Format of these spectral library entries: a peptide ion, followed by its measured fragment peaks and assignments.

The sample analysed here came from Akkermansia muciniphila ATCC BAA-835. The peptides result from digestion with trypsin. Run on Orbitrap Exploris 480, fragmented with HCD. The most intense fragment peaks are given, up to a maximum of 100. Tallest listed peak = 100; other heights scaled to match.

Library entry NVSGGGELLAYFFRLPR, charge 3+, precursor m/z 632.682
101.071 3
102.055 3 Imm-E
104.053 5
110.072 4
115.087 3
120.081 11 Imm-F
127.086 4
129.102 29
129.114 2 Imm-R
141.102 5
143.118 2
147.113 2
169.097 7
171.113 2
173.129 2
175.119 2 y_1
185.129 2 internal-LA
186.124 44 a_2
197.129 2
199.181 3
200.140 3
201.122 2
214.118 10 b_2
215.140 4 internal-EL-CO
216.136 2
226.119 2
228.135 2
242.149 2
243.136 3 internal-EL
262.140 3
272.171 2 y_2
301.152 2 b_3
385.255 1 y_3
458.263 1
535.301 3 y_8^2+
540.975 5
569.297 1
584.329 2
591.836 3
595.330 2
597.982 2
598.322 3
609.316 2
624.341 2
627.351 2
648.393 5
648.876 3
669.356 2
677.358 2
680.387 2
686.362 3
693.381 2
695.878 2
700.380 1
711.384 1
713.396 2
733.896 2
734.383 2
741.417 4 y_12^2+
744.405 2
754.403 2
769.924 6 y_13^2+
770.426 7 y_13^2+ iso1
772.419 1
790.443 2
793.435 2
797.441 2
798.438 21 y_14^2+
802.451 3
803.442 2
805.449 2
810.952 4
812.444 2
817.442 2
818.451 2
819.459 3
832.946 3 y_15-H2O^2+
833.453 5 y_15-H2O^2+ iso1
841.955 89 y_15^2+
842.456 100 y_15^2+ iso1
854.466 2
855.464 2
859.125 2
863.481 2
870.478 2
891.487 2 y_16^2+
896.483 12
902.483 4
907.494 2
912.511 2
918.518 2
925.527 2
930.504 2
940.171 3
976.521 2
981.528 2 y_7-NH3
982.534 2 y_7-NH3 iso1
1052.570 3 y_8-NH3
1053.561 2
1054.591 1
Probability correct: 0.90